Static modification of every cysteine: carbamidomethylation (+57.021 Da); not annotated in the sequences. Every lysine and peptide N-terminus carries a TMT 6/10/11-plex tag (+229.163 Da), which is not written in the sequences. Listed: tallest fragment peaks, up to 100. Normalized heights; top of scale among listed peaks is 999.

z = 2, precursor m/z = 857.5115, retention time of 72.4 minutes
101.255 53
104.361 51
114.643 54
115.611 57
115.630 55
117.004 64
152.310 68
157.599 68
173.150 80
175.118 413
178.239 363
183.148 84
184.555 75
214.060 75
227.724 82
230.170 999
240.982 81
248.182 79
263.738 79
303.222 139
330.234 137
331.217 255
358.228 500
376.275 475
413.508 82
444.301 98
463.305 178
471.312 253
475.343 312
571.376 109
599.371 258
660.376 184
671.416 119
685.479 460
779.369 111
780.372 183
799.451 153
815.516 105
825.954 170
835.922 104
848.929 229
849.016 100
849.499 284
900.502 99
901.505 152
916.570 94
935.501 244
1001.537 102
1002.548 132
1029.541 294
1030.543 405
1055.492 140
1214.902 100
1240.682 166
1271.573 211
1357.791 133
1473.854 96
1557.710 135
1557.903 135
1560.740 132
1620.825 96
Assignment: QLQAETEPIVK
Estimated confidence: almost certain
Calculated monoisotopic mass: 1713.0078 Da
Explained intensity: 38%
Source protein: Eukaryotic translation initiation factor 3 subunit E (EIF3E, A0ABI7WE45)
Observed mass: 1713.008 Da
Residues whose order the peaks leave open: A4-E5, P8-I9
Matched peaks: 376.275 y1 +K | 475.343 y2 +V | 685.479 y4 +PI | 358.228 b1 +Q | 471.312 b2 +L | 599.371 b3 +Q | 799.451 b5 +AE | 900.502 b6 +T | 1029.541 b7 +E | 330.234 a1 | 571.376 a3 | 230.170 whole tag

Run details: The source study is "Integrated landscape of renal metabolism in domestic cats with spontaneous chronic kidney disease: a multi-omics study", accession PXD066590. Taxonomy: Felis catus. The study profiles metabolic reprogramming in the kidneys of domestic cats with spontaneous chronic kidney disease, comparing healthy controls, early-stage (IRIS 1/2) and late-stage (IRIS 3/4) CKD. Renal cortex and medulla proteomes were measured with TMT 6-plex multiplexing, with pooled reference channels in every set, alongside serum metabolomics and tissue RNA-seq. Experimental condition: material: kidney cortex. The protease here was trypsin. The instrument used was Orbitrap Fusion Lumos.